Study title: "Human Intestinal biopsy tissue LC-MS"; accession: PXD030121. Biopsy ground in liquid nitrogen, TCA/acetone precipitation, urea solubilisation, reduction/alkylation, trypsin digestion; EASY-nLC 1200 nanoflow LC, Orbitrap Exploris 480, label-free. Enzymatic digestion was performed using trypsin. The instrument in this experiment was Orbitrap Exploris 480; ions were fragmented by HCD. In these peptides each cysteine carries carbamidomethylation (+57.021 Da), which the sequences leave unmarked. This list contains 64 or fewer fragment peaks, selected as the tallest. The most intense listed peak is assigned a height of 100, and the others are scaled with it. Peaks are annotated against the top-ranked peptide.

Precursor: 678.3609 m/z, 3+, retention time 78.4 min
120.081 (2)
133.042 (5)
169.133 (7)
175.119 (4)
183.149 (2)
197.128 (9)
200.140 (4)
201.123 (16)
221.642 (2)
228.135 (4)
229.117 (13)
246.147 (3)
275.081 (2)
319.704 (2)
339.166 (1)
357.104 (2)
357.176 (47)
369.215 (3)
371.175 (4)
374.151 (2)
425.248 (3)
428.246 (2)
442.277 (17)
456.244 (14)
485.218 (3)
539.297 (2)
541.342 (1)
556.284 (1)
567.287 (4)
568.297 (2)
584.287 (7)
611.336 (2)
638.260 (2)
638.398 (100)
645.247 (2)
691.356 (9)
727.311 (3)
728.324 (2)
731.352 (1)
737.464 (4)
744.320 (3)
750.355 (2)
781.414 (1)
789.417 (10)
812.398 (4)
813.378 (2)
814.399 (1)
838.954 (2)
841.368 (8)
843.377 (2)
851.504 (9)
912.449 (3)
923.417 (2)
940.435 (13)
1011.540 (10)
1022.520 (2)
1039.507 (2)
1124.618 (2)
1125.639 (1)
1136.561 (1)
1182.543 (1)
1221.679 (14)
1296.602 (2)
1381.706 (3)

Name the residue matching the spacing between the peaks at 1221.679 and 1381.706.
The spacing of 160.027 matches cysteine (C) with carbamidomethylation, whose residue mass is 160.031.

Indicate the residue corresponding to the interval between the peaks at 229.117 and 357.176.
The gap is 128.059, which matches glutamine (Q), residue mass 128.059.

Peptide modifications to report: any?
None.

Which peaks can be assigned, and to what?
175.119 is y1 | 442.277 is y4 | 221.642 is y4(2+) | 541.342 is y5 | 638.398 is y6 | 319.704 is y6(2+) | 737.464 is y7 | 851.504 is y8 | 1011.540 is y9 | 1124.618 is y10 | 1221.679 is y11 | 611.336 is y11(2+) | 1381.706 is y12 | 691.356 is y12(2+) | 789.417 is y14(2+) | 838.954 is y15(2+) | 229.117 is b2 | 357.176 is b3 | 456.244 is b4 | 812.398 is b7 | 1022.520 is b9 | 1296.602 is b11 | 425.248 is y4-NH3 | 339.166 is b3-H2O | 201.123 is a2 | 428.246 is a4 | 169.133 is int VP-CO | 197.128 is int VP | 200.140 is int QV-CO | 228.135 is int QV | 275.081 is int CN | 371.175 is int CPL | 374.151 is int CNV | 485.218 is int PLCN | 584.287 is int PLCNV | 133.042 is immonium C(cam)

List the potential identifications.
- DIQVPVCPLCNVPVPVAR, 0.99

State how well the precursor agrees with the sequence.
The calculated value is m/z 678.3605, and the resulting error is +0.5 ppm.